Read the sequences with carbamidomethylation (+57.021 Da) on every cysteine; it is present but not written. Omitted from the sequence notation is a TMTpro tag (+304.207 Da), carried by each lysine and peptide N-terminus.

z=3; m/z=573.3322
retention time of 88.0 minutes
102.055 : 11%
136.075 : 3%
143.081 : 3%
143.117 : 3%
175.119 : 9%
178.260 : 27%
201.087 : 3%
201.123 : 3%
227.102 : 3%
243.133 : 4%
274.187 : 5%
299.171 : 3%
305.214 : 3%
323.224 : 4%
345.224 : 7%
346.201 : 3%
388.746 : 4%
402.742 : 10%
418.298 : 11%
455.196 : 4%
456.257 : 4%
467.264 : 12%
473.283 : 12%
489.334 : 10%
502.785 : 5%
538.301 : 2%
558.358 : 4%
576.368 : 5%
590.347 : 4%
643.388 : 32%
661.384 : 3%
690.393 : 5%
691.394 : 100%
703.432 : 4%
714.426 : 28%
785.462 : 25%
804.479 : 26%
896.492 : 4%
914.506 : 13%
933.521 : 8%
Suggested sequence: LASDIEAAAVQAVR
Confidence in the match: very high
Other contenders: none
PTMs: only the fixed ones
Theoretical neutral mass: 1716.9695 Da
Mass error: +3.1 ppm
Explained intensity: 77%
Cleavages seen: 12 of 13
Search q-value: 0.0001
Source protein: GDH/6PGL endoplasmic bifunctional protein (H6pd, Q8CFX1)
Peak assignments:
  102.06 immonium E
  143.08 internal AA
  175.12 y1
  201.09 internal EA
  243.13 internal IE
  274.19 y2
  299.17 internal AVQ
  305.21 cleaved tag
  345.22 y3
  418.30 b1
  456.26 y4-17
  473.28 y4
  489.33 b2
  558.36 b3-18
  576.37 b3
  643.39 y6
  691.39 b4
  714.43 y7
  785.46 y8
  804.48 b5
  896.49 y9-18
  914.51 y9
  933.52 b6

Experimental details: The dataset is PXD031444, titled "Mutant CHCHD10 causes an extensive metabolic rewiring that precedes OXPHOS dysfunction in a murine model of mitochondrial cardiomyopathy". The biological material was derived from Mus musculus. Sample conditions: material: heart. The peptides result from digestion with trypsin. Setup: Orbitrap Fusion Lumos, HCD.